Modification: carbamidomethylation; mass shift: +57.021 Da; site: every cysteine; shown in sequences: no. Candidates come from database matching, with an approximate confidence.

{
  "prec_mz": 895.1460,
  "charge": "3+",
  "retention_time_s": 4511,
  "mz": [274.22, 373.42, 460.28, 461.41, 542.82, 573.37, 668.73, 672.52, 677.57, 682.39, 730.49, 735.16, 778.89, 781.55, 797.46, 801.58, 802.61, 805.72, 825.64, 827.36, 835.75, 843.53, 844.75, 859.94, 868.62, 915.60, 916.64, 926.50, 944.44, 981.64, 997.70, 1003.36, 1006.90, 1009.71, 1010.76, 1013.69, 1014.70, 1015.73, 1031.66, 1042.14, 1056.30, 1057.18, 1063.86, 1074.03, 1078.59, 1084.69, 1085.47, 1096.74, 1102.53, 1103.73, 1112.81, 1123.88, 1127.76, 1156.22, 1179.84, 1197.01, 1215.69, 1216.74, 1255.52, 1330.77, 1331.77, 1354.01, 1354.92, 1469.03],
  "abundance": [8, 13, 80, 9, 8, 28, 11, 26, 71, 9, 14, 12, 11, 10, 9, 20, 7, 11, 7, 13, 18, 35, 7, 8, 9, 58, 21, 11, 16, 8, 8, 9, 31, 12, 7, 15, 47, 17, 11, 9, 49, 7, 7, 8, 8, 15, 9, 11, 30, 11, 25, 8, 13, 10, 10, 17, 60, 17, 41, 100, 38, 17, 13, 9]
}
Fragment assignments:
- 1330.77: b12
- 460.28: y4
- 677.57: y12 2+
- 1215.69: b11
- 915.60: y8
- 1056.30: b19 2+
- 1014.70: y9
- 1255.52: b23 2+
- 1331.77: b12 M+1
- 843.53: b7
- 1006.90: b18 2+
- 1102.53: b10
- 573.37: y5 or a5
- 672.52: y6
- 1112.81: b20 2+
- 916.64: y8 M+1
- 801.58: y7
- 835.75: b15 2+
- 1015.73: y9 M+1
- 1216.74: b11 M+1
- 944.44: b8
- 1084.69: b10-H2O
- 730.49: b6
- 373.42: y3
- 1127.76: y10
- 827.36: y15 2+
- 735.16: y13 2+
- 778.89: b14 2+
- 1031.66: b9
- 926.50: b8-H2O
- 1179.84: y21 2+
- 1156.22: b21 2+
- 1042.14: y19 2+
- 461.41: y4 M+1
- 997.70: b18-H2O 2+ or y9-NH3
- 274.22: y2
- 802.61: y7 M+1
What it could be:
1) VLLCDEITSALDPELVNEVLSVVR 99%
PTMs: only the fixed ones; Formula: C117H199N29O40S; Calculated monoisotopic mass: 2682.4150 Da; Bonds covered: 19 of 23; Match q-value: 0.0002

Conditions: Cleavage enzyme: trypsin. Fragments were measured at unit resolution, so match them within 0.5 m/z.